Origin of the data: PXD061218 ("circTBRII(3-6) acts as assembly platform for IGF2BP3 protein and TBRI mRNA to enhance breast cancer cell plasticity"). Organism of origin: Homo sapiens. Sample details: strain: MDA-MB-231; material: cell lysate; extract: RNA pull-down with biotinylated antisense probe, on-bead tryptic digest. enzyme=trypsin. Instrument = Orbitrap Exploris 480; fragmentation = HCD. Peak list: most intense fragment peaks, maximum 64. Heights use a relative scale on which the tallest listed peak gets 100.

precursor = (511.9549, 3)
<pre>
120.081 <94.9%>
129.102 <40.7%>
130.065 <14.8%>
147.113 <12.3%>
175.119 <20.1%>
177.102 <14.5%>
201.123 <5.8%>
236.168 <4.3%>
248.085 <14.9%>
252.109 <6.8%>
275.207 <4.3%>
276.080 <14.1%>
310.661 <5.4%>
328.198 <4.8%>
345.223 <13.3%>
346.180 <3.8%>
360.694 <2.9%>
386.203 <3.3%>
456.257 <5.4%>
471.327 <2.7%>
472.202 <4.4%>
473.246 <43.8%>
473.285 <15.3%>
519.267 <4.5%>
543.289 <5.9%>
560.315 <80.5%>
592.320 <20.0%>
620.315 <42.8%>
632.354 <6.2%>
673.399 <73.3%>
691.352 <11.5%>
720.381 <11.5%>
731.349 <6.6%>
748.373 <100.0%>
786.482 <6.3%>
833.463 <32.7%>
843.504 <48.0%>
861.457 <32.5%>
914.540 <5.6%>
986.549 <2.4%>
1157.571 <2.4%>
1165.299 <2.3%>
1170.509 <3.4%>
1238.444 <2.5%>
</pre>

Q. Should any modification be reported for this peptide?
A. Nope.

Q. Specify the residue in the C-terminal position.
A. Arginine (R).

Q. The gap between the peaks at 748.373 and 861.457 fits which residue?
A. The spacing comes out at 113.084. That corresponds to leucine or isoleucine (L/I), residue mass 113.084.

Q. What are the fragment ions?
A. Imm-F 120.08 | y(1) 175.12 | int LS 201.12 | b(5)²⁺ 310.66 | y(3)-NH3 328.20 | y(3) 345.22 | b(6)²⁺ 346.18 | int LSQG 386.20 | y(4)-NH3 456.26 | b(4) 473.25 | y(4) 473.29 | y(5)-NH3 543.29 | y(5) 560.32 | a(5) 592.32 | b(5) 620.32 | y(6) 673.40 | b(6) 691.35 | a(7) 720.38 | b(7)-NH3 731.35 | b(7) 748.37 | y(7) 786.48 | a(8) 833.46 | y(8) 843.50 | b(8) 861.46 | y(9) 914.54

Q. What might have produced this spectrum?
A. RTTNFAGILSQGLR (high, 99%)

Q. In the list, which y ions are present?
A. y1, y3, y4, y5, y6, y7, y8 and y9.

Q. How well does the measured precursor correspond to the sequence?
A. Calculated m/z 511.9547 implies an error of +0.4 ppm.

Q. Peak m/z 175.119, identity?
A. For m/z 175.119, the assignment is y(1): the last residue (R), charge 1+.

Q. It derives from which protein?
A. Poly [ADP-ribose] polymerase 1 (PARP1, P09874), residues 865 to 878.